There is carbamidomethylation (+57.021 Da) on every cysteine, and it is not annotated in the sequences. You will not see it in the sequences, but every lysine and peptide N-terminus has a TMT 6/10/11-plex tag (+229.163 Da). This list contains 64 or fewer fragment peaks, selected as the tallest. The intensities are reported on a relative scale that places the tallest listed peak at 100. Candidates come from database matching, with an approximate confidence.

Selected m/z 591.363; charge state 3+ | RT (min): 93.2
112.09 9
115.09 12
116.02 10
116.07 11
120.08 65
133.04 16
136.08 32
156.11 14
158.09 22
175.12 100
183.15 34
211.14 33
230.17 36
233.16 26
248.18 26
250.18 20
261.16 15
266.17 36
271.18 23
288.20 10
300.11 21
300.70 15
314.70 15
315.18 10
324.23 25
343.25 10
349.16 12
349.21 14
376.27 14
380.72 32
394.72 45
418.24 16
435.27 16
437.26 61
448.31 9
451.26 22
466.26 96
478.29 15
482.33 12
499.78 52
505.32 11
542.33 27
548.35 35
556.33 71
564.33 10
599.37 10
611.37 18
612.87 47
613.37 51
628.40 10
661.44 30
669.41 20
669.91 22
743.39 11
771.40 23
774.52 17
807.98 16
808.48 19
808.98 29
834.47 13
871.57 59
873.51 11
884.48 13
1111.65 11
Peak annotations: 175.12 -> y1, 288.20 -> y2, 435.27 -> y3, 548.35 -> y4, 661.44 -> y5, 774.52 -> y6, 871.57 -> y7, 343.25 -> b1, 250.18 -> b2++, 628.40 -> b3, 314.70 -> b3++, 394.72 -> b4++, 451.26 -> b5++, 499.78 -> b6++, 1111.65 -> b7, 556.33 -> b7++, 612.87 -> b8++, 669.41 -> b9++, 158.09 -> y1-NH3, 271.18 -> y2-NH3, 418.24 -> y3-NH3, 564.33 -> y9-NH3++, 482.33 -> b2-NH3, 611.37 -> b3-NH3, 771.40 -> b4-NH3, 884.48 -> b5-NH3, 183.15 -> int LP-CO, 211.14 -> int LP, 233.16 -> int IF-CO, 261.16 -> int IF, 324.23 -> int LPL, 112.09 -> R-NH3 immonium, 120.08 -> F immonium, 133.04 -> C(cam) immonium, 230.17 -> cleaved tag, 613.37 -> b8++ M+1, 669.91 -> b9++ M+1
Plausible peptides:
- LRECLPLIIFLR (near certain)
PTMs: only the fixed ones
Calculated mass: 1771.0745 Da
Intensity explained: 64%
Backbone bonds with an ion: 11 of 11
Source protein: Small ribosomal subunit protein eS4 (Rps4x, P62702)
Protein positions: 38-49
Species: Mus musculus
Measured neutral mass: 1771.067 Da
Stretches of unproven order: none

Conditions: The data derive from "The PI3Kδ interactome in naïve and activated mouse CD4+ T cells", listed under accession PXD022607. Source species: Mus musculus. The sample: material: CD4+ T cell blasts; extract: streptavidin affinity purification; mixed: p110δ-AviTag vs control pull-down, unstimulated vs TCR-stimulated. Cleaved with trypsin. The instrument in this experiment was Q Exactive Plus; ions were fragmented by HCD.